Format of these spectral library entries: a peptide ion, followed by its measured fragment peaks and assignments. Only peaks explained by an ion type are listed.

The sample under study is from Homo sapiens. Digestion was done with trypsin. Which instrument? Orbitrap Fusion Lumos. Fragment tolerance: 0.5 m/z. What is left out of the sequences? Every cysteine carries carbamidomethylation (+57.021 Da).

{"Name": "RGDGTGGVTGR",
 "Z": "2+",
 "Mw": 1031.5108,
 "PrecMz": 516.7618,
 "msms": {"129.1": [24, "a1"],"175.2": [38, "y1"],"215.1": [29, "y2-NH3"],"232.2": [14, "y2"],"316.2": [36, "y3-NH3"],"329.2": [100, "b3"],"487.4": [47, "b5"],"489.4": [14, "y5"],"507.6": [66, "precursor-H2O^2"],"601.3": [18, "b7"],"672.3": [20, "a8"],"700.4": [40, "b8"],"701.4": [21, "b8 13C"],"704.4": [96, "y8"],"705.5": [28, "y8 13C"],"819.5": [13, "y9"],"830.4": [15, "a10"],"858.5": [37, "b10"],"859.5": [68, "y10-NH3"],"860.5": [18, "y10-NH3 13C"],"876.4": [50, "y10"],"877.4": [24, "y10 13C"]}}
ID confidence: 0.99